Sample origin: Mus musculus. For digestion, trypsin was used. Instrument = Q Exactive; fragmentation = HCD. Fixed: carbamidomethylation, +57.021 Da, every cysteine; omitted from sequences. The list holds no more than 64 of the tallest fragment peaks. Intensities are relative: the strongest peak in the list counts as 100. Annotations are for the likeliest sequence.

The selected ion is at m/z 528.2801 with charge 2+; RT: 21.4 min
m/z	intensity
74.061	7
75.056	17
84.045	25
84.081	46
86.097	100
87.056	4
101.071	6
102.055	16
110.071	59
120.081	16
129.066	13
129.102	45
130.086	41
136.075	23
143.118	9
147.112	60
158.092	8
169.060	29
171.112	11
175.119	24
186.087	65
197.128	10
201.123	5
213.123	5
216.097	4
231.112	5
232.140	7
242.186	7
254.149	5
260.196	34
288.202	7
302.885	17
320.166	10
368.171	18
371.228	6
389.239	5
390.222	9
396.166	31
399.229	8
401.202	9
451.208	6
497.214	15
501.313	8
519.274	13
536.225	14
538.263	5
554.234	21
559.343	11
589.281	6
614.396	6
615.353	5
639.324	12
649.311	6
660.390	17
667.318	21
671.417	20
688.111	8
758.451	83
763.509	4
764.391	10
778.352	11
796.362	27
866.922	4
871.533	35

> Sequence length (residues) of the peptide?
9 residues in total.

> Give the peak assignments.
- 147.112: y1 +K
- 260.196: y2 +I
- 389.239: y3 +E
- 559.343: y5 +GI
- 660.390: y6 +T
- 399.229: y7 2+ +H
- 396.166: b3 +[-17.0265]-QFH
- 497.214: b4 +T
- 554.234: b5 +G
- 667.318: b6 +I
- 796.362: b7 +E
- 129.102: y1-H2O
- 130.086: y1-NH3
- 242.186: y2-H2O
- 371.228: y3-H2O
- 390.222: y7-H2O 2+
- 536.225: b5-H2O
- 649.311: b6-H2O
- 778.352: b7-H2O
- 84.045: a1
- 231.112: a2
- 368.171: a3
- 639.324: a6
- 519.274: precursor-H2O 2+
- 143.118: int(GI-CO)
- 171.112: int(GI)
- 401.202: int(TGIE)
- 74.061: imm T
- 84.081: imm K-NH3
- 86.097: imm L/I
- 101.071: imm Q
- 102.055: imm E
- 110.071: imm H
- 120.081: imm F

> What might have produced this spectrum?
[-17.0265]-QFHTGIEIK, 0.99

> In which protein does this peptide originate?
Protein argonaute-2 (Ago2, Q8CJG0), residues 442 to 450.